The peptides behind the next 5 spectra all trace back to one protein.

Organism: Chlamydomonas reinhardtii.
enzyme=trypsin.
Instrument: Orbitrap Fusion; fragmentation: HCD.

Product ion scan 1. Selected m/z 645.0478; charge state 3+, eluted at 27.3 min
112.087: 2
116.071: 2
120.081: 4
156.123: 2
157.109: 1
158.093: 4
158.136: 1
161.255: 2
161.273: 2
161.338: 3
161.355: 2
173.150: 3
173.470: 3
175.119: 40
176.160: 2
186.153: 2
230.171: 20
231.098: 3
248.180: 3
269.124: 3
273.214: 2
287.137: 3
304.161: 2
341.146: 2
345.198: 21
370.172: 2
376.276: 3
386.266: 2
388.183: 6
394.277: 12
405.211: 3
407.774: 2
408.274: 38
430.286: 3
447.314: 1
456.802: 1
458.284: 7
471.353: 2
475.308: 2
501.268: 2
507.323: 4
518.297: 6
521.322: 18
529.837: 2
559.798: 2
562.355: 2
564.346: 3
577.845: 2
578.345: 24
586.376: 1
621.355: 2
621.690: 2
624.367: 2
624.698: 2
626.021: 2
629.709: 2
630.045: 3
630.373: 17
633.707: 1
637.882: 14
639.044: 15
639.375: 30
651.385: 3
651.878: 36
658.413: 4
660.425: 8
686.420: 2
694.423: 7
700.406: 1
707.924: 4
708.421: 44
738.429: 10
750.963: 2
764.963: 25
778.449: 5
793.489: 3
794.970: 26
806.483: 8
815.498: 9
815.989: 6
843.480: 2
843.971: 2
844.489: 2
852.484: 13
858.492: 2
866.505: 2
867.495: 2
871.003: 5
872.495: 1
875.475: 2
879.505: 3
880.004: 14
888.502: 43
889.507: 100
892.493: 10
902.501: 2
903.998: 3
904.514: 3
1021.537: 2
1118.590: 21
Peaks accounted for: y1 (175.119) | y2 (304.161) | y3 (405.211) | y4 (518.297) | y6 (778.449) | y7 (892.493) | y8 (1021.537) | y9 (1118.590) | y9^2+ (559.798) | y10^2+ (738.429) | y11^2+ (794.970) | b1 (345.198) | b2 (458.284) | b3^2+ (408.274) | b4^2+ (456.802) | b5^2+ (521.322) | b6^2+ (578.345) | b7^2+ (651.878) | b8^2+ (708.421) | b9^2+ (764.963) | b11^2+ (880.004) | y1-H2O (157.109) | y1-NH3 (158.093) | y2-NH3 (287.137) | y3-NH3 (388.183) | y4-NH3 (501.268) | b10-H2O^2+ (806.483) | b11-H2O^2+ (871.003) | a2 (430.286) | parent-H2O^3+ (639.044) | parent-NH3^3+ (639.375) | internal-TE (231.098) | internal-PEN (341.146) | internal-LK(+229.16) (471.353) | Imm-R-NH3 (112.087) | Imm-F (120.081) | whole tag (230.171)
Proposed sequence: (+229.16)-DLK(+229.16)PENFLLTER
Assignment confidence: strong

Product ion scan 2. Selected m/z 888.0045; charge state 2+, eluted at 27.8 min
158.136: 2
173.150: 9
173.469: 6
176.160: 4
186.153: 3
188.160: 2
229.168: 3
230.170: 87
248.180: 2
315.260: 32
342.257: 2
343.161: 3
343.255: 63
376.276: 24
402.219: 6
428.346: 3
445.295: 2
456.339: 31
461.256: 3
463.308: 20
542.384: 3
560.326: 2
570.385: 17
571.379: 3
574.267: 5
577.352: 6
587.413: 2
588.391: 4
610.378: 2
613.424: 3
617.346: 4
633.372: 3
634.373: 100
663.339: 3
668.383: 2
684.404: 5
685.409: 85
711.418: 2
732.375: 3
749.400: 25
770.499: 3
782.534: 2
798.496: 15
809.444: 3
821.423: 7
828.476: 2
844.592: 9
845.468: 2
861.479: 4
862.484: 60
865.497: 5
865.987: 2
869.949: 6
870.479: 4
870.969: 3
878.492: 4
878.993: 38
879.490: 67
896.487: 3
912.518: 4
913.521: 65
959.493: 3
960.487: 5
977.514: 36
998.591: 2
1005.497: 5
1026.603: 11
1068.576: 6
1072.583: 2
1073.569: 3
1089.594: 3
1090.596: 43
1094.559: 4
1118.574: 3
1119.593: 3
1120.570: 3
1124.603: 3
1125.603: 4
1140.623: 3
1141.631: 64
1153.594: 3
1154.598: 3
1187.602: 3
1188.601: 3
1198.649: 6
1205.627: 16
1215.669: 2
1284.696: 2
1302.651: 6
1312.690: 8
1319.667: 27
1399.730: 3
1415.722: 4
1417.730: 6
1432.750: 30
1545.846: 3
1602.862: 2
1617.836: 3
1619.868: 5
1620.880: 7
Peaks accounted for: y1 (376.276) | y2 (463.308) | y3 (577.352) | y4 (634.373) | y5 (749.400) | y6 (862.484) | y7 (977.514) | y8 (1090.596) | y9 (1205.627) | y10 (1319.667) | y11 (1432.750) | b1 (343.255) | b2 (456.339) | b3 (570.385) | b4 (685.409) | b5 (798.496) | b6 (913.521) | b7 (1026.603) | b8 (1141.631) | b9 (1198.649) | b10 (1312.690) | b11 (1399.730) | y2-H2O (445.295) | y3-NH3 (560.326) | y4-NH3 (617.346) | y5-NH3 (732.375) | y7-H2O (959.493) | y7-NH3 (960.487) | y8-H2O (1072.583) | y8-NH3 (1073.569) | y9-H2O (1187.602) | y9-NH3 (1188.601) | y10-NH3 (1302.651) | y11-NH3 (1415.722) | b4-NH3 (668.383) | b6-NH3 (896.487) | b8-NH3 (1124.603) | a1 (315.260) | a2 (428.346) | a3 (542.384) | a5 (770.499) | a10 (1284.696) | parent-H2O^2+ (878.993) | parent-NH3^2+ (879.490) | internal-LND (343.161) | whole tag (230.170)
Proposed sequence: (+229.16)-ILNDIDLDGNSK(+229.16)
Assignment confidence: very strong

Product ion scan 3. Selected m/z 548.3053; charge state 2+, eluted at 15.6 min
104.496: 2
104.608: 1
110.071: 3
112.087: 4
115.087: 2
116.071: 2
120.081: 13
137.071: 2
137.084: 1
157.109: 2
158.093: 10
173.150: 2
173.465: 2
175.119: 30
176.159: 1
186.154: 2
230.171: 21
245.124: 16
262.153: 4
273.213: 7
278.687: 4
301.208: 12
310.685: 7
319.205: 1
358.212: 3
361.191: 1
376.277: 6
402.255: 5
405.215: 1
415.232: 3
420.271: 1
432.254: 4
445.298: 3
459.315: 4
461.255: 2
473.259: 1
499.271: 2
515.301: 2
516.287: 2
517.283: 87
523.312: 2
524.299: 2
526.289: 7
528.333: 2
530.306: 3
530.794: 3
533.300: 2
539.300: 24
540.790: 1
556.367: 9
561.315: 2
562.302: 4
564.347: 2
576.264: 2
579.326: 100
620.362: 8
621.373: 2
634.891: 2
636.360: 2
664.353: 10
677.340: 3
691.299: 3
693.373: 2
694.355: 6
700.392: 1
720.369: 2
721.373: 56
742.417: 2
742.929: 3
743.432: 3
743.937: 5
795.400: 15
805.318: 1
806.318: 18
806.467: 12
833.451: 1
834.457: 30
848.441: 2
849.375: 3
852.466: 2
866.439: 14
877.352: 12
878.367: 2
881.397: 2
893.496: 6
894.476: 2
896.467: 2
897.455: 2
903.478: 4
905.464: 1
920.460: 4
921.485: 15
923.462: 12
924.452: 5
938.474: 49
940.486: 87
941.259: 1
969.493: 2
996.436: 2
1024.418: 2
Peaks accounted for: y1 (175.119) | y2 (262.153) | y4 (432.254) | y5 (579.326) | y6 (694.355) | y7 (795.400) | b1 (301.208) | b2 (402.255) | b3 (517.283) | b4 (664.353) | b5 (721.373) | b6 (834.457) | b7 (921.485) | y1-H2O (157.109) | y1-NH3 (158.093) | y2-NH3 (245.124) | y3-NH3 (358.212) | y4-NH3 (415.232) | y5-H2O (561.315) | y5-NH3 (562.302) | b3-H2O (499.271) | b7-H2O (903.478) | a1 (273.213) | a4 (636.360) | a5 (693.373) | a6 (806.467) | a7 (893.496) | parent-H2O^2+ (539.300) | internal-FGLS (405.215) | Imm-R-NH3 (112.087) | Imm-F (120.081) | whole tag (230.171)
Proposed sequence: (+229.16)-ATDFGLSR
Assignment confidence: very strong

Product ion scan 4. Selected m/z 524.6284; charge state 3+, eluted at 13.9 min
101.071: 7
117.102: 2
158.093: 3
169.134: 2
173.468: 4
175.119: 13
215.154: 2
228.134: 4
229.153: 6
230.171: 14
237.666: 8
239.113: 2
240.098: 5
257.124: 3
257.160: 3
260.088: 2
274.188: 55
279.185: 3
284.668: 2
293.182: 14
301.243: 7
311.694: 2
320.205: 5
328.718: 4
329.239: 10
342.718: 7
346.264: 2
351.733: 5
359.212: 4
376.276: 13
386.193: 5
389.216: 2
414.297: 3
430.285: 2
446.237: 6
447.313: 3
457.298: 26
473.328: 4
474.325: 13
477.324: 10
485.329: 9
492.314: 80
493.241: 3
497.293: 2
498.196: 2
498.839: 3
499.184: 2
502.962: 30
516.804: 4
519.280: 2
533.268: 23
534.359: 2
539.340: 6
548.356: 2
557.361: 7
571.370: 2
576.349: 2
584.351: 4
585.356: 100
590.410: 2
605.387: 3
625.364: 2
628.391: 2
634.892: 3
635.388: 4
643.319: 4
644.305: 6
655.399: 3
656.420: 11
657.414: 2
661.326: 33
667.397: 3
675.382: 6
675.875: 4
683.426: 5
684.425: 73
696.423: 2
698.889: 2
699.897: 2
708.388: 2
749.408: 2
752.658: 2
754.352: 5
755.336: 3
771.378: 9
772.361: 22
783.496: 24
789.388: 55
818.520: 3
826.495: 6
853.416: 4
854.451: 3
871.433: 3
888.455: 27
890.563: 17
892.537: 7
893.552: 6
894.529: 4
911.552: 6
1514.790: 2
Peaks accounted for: y1 (175.119) | y2 (274.188) | y3 (389.216) | y4 (446.237) | y5 (533.268) | y6 (661.326) | y7 (789.388) | y8 (888.455) | b1 (329.239) | b2 (457.298) | b3 (585.356) | b4 (684.425) | b5 (783.496) | b6 (911.552) | y1-NH3 (158.093) | y2-NH3 (257.160) | y6-H2O (643.319) | y6-NH3 (644.305) | y7-H2O (771.378) | y7-NH3 (772.361) | y7-H2O^2+ (386.193) | y8-NH3 (871.433) | b4-NH3 (667.397) | b6-NH3 (894.529) | a1 (301.243) | a3 (557.361) | internal-QV (228.134) | internal-QQ (257.124) | internal-SGD (260.088) | Imm-Q (101.071) | whole tag (230.171)
Proposed sequence: (+229.16)-VQQVVQQSGDVR
Assignment confidence: very strong

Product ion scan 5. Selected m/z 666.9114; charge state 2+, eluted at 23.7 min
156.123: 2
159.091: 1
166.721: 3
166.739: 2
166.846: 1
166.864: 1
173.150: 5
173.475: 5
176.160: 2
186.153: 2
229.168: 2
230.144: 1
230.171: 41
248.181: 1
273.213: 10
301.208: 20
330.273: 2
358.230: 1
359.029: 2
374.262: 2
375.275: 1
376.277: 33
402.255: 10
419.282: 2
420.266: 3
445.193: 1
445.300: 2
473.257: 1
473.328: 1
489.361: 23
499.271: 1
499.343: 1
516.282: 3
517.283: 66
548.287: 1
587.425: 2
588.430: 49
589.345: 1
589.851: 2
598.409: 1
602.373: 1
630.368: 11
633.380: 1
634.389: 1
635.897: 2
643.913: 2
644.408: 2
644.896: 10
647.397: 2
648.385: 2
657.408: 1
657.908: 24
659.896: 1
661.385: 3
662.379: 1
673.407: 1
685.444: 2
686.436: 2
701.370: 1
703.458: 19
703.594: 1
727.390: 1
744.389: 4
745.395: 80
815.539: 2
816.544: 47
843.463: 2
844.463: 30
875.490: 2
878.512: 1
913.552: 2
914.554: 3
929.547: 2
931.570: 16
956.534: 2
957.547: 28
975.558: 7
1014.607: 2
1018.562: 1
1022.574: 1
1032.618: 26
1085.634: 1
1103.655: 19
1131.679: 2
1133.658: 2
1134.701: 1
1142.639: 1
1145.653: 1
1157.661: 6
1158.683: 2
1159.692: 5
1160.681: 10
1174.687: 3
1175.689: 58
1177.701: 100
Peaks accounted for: y1 (376.277) | y2 (489.361) | y3 (588.430) | y4 (703.458) | y5 (816.544) | y6 (931.570) | y7 (1032.618) | b1 (301.208) | b2 (402.255) | b3 (517.283) | b4 (630.368) | b5 (745.395) | b6 (844.463) | b7 (957.547) | y4-H2O (685.444) | y4-NH3 (686.436) | y6-H2O (913.552) | y7-H2O (1014.607) | b3-H2O (499.271) | b5-H2O (727.390) | a1 (273.213) | a2 (374.262) | a4 (602.373) | a7 (929.547) | parent-H2O^2+ (657.908) | internal-TDLD (445.193) | whole tag (230.171)
Proposed sequence: (+229.16)-ATDLDVLK(+229.16)
Assignment confidence: very strong

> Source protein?
Calcium-dependent protein kinase (CHLRE_19g750597v5, A0A2K3CND8).

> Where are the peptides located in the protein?
VQQVVQQSGDVR (20-31), DLKPENFLLTER (158-169), ATDFGLSR (177-184), ILNDIDLDGNSK (379-390), ATDLDVLK (471-478).

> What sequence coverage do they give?
Covered: 52 of 541 residues = 10%.